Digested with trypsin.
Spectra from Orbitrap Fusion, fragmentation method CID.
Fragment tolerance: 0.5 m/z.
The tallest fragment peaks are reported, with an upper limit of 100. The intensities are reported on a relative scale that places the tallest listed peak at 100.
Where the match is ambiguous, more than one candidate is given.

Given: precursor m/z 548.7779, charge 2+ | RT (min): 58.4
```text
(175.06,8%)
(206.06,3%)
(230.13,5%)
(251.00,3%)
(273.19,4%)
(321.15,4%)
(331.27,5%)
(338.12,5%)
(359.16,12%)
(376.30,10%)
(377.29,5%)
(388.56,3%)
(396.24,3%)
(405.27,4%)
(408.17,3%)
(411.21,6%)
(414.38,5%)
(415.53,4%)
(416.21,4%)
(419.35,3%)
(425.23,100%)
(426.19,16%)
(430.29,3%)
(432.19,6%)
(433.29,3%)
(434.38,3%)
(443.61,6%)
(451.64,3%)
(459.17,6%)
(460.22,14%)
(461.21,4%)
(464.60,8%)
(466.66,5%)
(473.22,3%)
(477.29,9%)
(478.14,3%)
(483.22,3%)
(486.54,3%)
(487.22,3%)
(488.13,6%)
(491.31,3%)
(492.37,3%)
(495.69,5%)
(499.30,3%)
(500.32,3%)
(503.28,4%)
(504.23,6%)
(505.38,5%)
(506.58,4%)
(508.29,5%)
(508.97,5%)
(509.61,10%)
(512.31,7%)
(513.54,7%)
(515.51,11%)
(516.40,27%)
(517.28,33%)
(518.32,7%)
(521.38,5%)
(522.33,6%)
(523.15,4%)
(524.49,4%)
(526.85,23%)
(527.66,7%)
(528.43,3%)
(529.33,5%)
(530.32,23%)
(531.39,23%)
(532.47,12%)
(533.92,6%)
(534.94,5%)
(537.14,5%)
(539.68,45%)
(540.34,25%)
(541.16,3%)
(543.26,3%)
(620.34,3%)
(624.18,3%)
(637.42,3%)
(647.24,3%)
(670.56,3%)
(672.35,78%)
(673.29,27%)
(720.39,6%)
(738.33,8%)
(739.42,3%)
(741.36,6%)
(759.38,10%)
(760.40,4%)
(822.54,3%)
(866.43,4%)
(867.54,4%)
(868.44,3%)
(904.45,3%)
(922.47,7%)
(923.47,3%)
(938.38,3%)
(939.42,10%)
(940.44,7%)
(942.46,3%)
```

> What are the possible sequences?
{"(+229.16)-ETPDSYR": 0.99}

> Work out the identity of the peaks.
175.06 (y1), 321.15 (y2-NH3), 331.27 (a1), 338.12 (y2), 359.16 (b1), 408.17 (y3-NH3), 425.23 (y3), 426.19 (y3 iso1), 460.22 (b2), 461.21 (b2 iso1), 529.33 (a3), 539.68 (p-H2O^2), 672.35 (b4), 673.29 (b4 iso1), 738.33 (y6), 739.42 (y6 iso1), 741.36 (b5-H2O), 759.38 (b5), 760.40 (b5 iso1), 904.45 (b6-H2O), 922.47 (b6), 923.47 (b6 iso1)

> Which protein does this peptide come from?
Pro-neuregulin-1, membrane-bound isoform (NRG1, Q02297), residues 410 to 416.

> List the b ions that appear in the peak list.
b1, b2, b4, b5 and b6.

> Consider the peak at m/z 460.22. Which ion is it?
m/z 460.22 = b2; the first 2 residues (ET), charge 1+.